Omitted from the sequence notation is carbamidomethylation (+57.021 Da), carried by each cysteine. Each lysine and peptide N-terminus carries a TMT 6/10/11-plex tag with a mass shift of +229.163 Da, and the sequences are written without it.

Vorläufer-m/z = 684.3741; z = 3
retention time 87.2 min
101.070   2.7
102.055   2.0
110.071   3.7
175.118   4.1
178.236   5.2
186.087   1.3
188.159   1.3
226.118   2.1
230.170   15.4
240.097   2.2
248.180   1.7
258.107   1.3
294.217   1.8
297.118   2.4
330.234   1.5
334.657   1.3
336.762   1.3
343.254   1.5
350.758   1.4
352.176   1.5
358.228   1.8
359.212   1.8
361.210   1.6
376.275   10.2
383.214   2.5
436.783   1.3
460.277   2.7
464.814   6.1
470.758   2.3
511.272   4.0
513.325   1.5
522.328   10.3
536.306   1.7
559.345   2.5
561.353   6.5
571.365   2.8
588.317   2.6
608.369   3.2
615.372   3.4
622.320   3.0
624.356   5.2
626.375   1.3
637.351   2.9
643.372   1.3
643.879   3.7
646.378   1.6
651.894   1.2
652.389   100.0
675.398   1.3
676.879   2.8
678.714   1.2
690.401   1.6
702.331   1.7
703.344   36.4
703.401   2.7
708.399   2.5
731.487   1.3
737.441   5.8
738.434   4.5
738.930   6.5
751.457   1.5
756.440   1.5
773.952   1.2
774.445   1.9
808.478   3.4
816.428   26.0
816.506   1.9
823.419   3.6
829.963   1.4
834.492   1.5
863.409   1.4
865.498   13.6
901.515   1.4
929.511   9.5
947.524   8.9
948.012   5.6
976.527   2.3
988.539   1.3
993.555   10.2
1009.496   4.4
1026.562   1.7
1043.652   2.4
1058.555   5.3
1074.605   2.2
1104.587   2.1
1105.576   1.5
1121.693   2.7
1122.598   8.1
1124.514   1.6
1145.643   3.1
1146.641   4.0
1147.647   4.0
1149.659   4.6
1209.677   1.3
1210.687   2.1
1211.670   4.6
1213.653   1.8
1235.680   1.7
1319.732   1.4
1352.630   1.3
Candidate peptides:
1) ETQDLIEQGALLQAHR: secure, 99%
Calculated monoisotopic mass: 2050.1010 Da
Error: -0.3 ppm
Taxon: Felis catus
Measured neutral mass: 2050.100 Da
Residues the ladder does not order: T2-Q3, A14-H15
Fragment matches: 101.070 is imm(Q) | 102.055 is imm(E) | 110.071 is imm(H) | 175.118 is y1 | 230.170 is whole tag | 359.212 is b1 | 383.214 is y3 | 511.272 is y4 | 588.317 is b3 | 624.356 is y5 | 703.344 is b4 | 737.441 is y6 | 808.478 is y7 | 816.428 is b5 | 865.498 is y8 | 901.515 is a6 | 929.511 is b6 | 976.527 is y9-NH3 | 993.555 is y9 | 1058.555 is b7 | 1104.587 is y10-H2O | 1105.576 is y10-NH3 | 1122.598 is y10 | 1235.680 is y11

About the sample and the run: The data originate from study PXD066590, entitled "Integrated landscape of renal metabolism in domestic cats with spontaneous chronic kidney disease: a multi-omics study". The sample material stems from Felis catus. Sample details: material: kidney medulla. Protein cleavage by trypsin. Data acquired on Orbitrap Fusion Lumos.